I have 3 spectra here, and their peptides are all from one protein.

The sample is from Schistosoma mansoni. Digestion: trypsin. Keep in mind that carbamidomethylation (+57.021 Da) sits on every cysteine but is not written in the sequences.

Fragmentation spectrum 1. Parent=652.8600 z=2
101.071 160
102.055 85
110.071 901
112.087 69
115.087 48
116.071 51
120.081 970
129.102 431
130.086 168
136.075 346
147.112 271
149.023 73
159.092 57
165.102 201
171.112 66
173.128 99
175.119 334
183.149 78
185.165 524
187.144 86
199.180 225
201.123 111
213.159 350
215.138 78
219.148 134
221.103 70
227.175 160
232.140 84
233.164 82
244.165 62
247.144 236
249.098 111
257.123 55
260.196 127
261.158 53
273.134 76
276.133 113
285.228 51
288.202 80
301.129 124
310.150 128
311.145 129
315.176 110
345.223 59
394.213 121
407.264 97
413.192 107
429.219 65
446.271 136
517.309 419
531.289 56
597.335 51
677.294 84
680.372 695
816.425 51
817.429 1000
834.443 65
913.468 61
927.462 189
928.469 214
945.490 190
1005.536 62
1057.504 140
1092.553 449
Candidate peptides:
* LVFQHYATLGR | firm, 99%
Marked peaks:
mz,ion
101.071,Q immonium
110.071,H immonium
112.087,R-NH3 immonium
120.081,F immonium
136.075,Y immonium
171.112,internal LG
175.119,y1
185.165,a2
187.144,internal TL-CO
213.159,b2
215.138,internal TL
219.148,internal VF-CO
232.140,y2
247.144,internal VF
273.134,internal HY-CO
276.133,internal FQ
301.129,internal HY
345.223,y3
413.192,internal FQH
446.271,y4
517.309,y5
680.372,y6
817.429,y7
928.469,y8-NH3
945.490,y8
1092.553,y9

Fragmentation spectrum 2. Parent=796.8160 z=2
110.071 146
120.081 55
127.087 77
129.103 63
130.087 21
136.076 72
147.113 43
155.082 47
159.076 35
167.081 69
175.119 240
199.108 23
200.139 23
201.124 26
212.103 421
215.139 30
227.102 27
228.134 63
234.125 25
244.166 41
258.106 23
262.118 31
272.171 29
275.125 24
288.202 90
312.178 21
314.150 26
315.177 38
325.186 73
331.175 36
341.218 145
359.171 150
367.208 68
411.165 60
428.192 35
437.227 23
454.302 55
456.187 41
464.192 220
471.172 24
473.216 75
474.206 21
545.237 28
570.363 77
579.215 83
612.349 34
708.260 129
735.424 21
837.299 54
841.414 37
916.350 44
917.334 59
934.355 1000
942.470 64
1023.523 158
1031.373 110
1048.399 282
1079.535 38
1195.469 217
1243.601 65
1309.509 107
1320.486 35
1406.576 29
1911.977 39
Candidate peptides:
* DAPNFNPEEDCER | firm, 99%
Marked peaks:
mz,ion
120.081,F immonium
159.076,a2
175.119,y1
199.108,internal PE-CO
212.103,internal PN
227.102,internal PE
234.125,internal NF-CO
262.118,internal NF
359.171,internal PNF
464.192,y3
471.172,internal PEED
473.216,internal PNFN
545.237,b5
579.215,y4
708.260,y5
837.299,y6
916.350,y7-H2O
917.334,y7-NH3
934.355,y7
1031.373,y8-NH3
1048.399,y8
1195.469,y9
1309.509,y10

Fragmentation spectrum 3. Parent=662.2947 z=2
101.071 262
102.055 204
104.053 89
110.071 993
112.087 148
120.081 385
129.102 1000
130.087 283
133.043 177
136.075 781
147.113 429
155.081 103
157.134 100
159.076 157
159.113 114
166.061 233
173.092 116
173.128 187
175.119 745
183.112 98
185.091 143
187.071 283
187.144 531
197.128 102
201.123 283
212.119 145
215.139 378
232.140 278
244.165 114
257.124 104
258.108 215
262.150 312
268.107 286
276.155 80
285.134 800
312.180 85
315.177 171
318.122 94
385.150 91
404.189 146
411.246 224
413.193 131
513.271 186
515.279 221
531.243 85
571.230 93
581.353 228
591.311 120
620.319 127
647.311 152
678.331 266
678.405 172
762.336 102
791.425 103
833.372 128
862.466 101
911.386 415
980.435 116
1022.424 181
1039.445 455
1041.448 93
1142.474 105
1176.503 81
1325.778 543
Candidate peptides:
* FHQCMTALCR | good, 90%
Marked peaks:
mz,ion
101.071,Q immonium
104.053,M immonium
110.071,H immonium
112.087,R-NH3 immonium
120.081,F immonium
133.043,C(cam) immonium
175.119,y1
285.134,b2
318.122,y2-NH3
413.193,b3
620.319,y5
911.386,y7
1022.424,y8-NH3
1039.445,y8
1176.503,y9

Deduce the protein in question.
Annexin (G4VI63).

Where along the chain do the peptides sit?
DAPNFNPEEDCER (179-191), FHQCMTALCR (245-254), LVFQHYATLGR (377-387).

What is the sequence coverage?
A total of 34 of 487 residues (7%).